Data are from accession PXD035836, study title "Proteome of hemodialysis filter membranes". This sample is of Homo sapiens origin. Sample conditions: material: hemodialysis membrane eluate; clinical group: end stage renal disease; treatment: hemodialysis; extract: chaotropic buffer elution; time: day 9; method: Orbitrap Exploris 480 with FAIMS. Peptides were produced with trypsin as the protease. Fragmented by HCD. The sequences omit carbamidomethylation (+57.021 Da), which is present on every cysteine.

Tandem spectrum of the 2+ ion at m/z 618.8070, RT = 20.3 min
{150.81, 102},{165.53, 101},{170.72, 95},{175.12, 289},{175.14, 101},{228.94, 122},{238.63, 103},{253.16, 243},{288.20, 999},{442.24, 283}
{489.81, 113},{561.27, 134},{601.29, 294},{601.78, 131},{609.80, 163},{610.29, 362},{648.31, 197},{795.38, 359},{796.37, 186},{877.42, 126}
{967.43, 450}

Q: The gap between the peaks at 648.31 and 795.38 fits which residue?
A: The observed gap, 147.07, agrees with the residue mass of phenylalanine (F), 147.07.

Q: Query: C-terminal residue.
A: Arginine [R].

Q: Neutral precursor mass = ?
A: Using (m/z − 1.00728) × 2, the mass is 1235.599 Da.

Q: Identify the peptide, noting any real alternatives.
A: LRGDFSSANNR
Certainty: near certain

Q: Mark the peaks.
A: y1 at 175.12, b2-NH3 at 253.16, b4 at 442.24, y5 at 561.27, p-H2O 2+ at 609.80, p-NH3 2+ at 610.29, y6 at 648.31, y7 at 795.38, y9 at 967.43

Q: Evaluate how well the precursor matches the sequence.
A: Error -1.0 ppm vs. calculated m/z 618.8076.

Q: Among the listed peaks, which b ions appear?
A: b4.

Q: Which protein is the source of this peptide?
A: Fibrinogen alpha chain (FGA, P02671), residues 113 to 123.

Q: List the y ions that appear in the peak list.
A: y1, y5, y6, y7 and y9.